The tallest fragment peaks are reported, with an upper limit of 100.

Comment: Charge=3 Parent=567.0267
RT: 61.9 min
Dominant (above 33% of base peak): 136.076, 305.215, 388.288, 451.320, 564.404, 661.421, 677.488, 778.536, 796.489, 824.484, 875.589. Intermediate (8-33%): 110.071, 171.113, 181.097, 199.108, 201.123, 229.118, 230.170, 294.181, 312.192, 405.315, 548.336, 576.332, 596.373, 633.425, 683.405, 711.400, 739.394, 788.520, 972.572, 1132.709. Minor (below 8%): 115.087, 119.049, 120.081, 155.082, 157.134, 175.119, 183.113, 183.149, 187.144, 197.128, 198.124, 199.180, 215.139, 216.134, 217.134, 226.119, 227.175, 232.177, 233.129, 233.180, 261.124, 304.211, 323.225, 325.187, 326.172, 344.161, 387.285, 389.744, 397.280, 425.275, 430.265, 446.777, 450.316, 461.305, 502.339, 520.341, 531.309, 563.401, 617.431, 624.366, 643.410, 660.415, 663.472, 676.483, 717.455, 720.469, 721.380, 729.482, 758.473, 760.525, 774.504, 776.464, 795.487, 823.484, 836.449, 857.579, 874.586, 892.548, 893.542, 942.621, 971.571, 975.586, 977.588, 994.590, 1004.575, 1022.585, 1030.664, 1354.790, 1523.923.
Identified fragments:
mz,ion
136.076,imm Y
171.113,int(PT-CO)
181.097,int(PT-H2O)
187.144,int(TL-CO)
197.128,int(TL-H2O)
199.108,int(PT)
199.180,int(LL-CO)
201.123,a2
215.139,int(TL)
227.175,int(LL)
229.118,b2
233.129,int(YP-CO)
261.124,int(YP)
294.181,int(PTL-H2O)
305.215,cleaved tag
312.192,int(PTL)
425.275,int(PTLL)
451.320,y1
520.341,int(DK[+304.2071]-CO)
548.336,int(DK[+304.2071])
564.404,y2
596.373,int(K[+304.2071]Y)
633.425,a3
643.410,b3-H2O
661.421,b3
677.488,y3
711.400,int(DK[+304.2071]Y)
760.525,y4-H2O
778.536,y4
796.489,a4
824.484,b4
857.579,y5-H2O
875.589,y5
994.590,a6
1004.575,b6-H2O
1022.585,b6
Candidate: LDK[+304.2071]YPTLLK[+304.2071] - very high, 99%
Modifications: a TMTpro tag on K3 and a TMTpro tag on K9 | Calculated monoisotopic mass: 1698.0577 Da | Matched intensity: 71% | Source protein: Rho guanine nucleotide exchange factor 7 (Arhgef7, O55043) | Measured neutral mass: 1698.058 Da

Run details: The sample was prepared from Rattus norvegicus. The sample: material: hippocampus; time: young adult (8 weeks old at start); tmt mix: ethanol gavage and water gavage rats; fraction: 11. Proteolysis: trypsin. The measurements were made on Q Exactive HF.